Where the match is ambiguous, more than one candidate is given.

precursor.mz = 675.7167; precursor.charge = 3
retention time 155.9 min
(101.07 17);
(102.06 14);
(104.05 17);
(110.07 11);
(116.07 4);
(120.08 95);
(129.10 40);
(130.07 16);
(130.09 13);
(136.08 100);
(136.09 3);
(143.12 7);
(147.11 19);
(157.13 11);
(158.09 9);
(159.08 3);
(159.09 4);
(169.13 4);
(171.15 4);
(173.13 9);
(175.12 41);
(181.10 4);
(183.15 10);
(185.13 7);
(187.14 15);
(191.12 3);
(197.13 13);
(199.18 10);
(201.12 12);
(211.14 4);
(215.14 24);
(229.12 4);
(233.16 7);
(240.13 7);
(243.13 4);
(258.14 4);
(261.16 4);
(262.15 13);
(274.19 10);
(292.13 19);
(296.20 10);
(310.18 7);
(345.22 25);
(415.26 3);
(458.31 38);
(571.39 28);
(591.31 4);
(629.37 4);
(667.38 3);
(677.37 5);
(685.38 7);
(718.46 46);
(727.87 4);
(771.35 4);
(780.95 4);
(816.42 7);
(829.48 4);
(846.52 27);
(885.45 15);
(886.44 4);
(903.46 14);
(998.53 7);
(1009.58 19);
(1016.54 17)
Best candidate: KVAIDASMSIYQFLIAVR
Assignment confidence: 0.90
Elemental formula: C93H153N23O25S; Mass error: +7.6 ppm; Matched intensity: 67%; Backbone bonds with an ion: 9 of 17; Organism: Homo sapiens; Neutral mass: 2024.128 Da; Order not fixed by the main ion series: K1-S9
Fragment matches:
(101.07 17) = immonium Q;
(102.06 14) = n/a;
(104.05 17) = immonium M;
(110.07 11) = n/a;
(116.07 4) = n/a;
(120.08 95) = immonium F;
(129.10 40) = n/a;
(130.07 16) = n/a;
(130.09 13) = n/a;
(136.08 100) = immonium Y;
(136.09 3) = n/a;
(143.12 7) = n/a;
(147.11 19) = n/a;
(157.13 11) = internal AI-CO;
(158.09 9) = y1-NH3;
(159.08 3) = internal AS;
(159.09 4) = n/a;
(169.13 4) = n/a;
(171.15 4) = n/a;
(173.13 9) = internal SI-CO;
(175.12 41) = y1;
(181.10 4) = n/a;
(183.15 10) = n/a;
(185.13 7) = internal AI;
(187.14 15) = n/a;
(191.12 3) = n/a;
(197.13 13) = n/a;
(199.18 10) = n/a;
(201.12 12) = internal SI;
(211.14 4) = b2-NH3;
(215.14 24) = n/a;
(229.12 4) = internal ID;
(233.16 7) = internal FL-CO;
(240.13 7) = n/a;
(243.13 4) = n/a;
(258.14 4) = n/a;
(261.16 4) = internal FL;
(262.15 13) = n/a;
(274.19 10) = y2;
(292.13 19) = internal YQ;
(296.20 10) = n/a;
(310.18 7) = n/a;
(345.22 25) = y3;
(415.26 3) = n/a;
(458.31 38) = y4;
(571.39 28) = y5;
(591.31 4) = n/a;
(629.37 4) = n/a;
(667.38 3) = b7-H2O;
(677.37 5) = n/a;
(685.38 7) = n/a;
(718.46 46) = y6;
(727.87 4) = b13++;
(771.35 4) = n/a;
(780.95 4) = n/a;
(816.42 7) = n/a;
(829.48 4) = n/a;
(846.52 27) = y7;
(885.45 15) = b9-H2O;
(886.44 4) = b9-NH3;
(903.46 14) = b9;
(998.53 7) = b10-H2O;
(1009.58 19) = y8;
(1016.54 17) = b10

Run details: The sample comes from Homo sapiens. Cleaved with trypsin. Precursors were fragmented using HCD.